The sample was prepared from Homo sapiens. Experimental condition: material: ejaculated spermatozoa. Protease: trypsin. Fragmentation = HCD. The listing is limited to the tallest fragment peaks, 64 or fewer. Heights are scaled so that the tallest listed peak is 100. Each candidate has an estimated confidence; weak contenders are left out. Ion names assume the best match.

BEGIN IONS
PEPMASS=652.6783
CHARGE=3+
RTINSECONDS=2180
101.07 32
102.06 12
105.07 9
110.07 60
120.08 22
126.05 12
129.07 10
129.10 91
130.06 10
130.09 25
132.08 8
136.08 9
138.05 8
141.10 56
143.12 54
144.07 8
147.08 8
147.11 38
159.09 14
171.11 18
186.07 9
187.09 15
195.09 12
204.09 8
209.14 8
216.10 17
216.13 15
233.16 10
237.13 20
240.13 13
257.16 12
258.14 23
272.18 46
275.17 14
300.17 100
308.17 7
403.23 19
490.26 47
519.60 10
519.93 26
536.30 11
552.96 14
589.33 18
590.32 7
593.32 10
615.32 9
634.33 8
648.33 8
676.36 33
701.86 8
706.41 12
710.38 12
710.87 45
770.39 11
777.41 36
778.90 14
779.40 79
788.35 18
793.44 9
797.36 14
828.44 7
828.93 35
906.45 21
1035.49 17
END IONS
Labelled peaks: imm. Q 101.07; imm. E 102.06; imm. H 110.07; internal GA 129.07; y1-H2O 129.10; y1-NH3 130.09; internal GL-CO 143.12; y1 147.11; imm. W 159.09; internal GL 171.11; internal HG 195.09; internal VH-CO 209.14; internal SGA 216.10; internal SK 216.13; internal VH 237.13; y2-H2O 257.16; y2-NH3 258.14; a2 272.18; y2 275.17; b2 300.17; internal HGL 308.17; y4 403.23; y5 490.26; y15+++ 519.93; b4 536.30; y16+++ 552.96; y6 589.33; b5 593.32; y7 676.36; y14-H2O++ 701.86; y14++ 710.87; y15-H2O++ 770.39; y8 777.41; y15++ 779.40; b7 793.44; y16++ 828.93; y9 906.45; y10 1035.49
Potential peptides:
1) LWVHGLSKEQ[+0.9840]TSVSGAQK	99%
Mods: deamidation on Q10; Chemical formula: C86H138N24O28; Monoisotopic mass: 1955.0112 Da; Protein match: Semenogelin-1 (SEMG1, P04279); Location: 166-183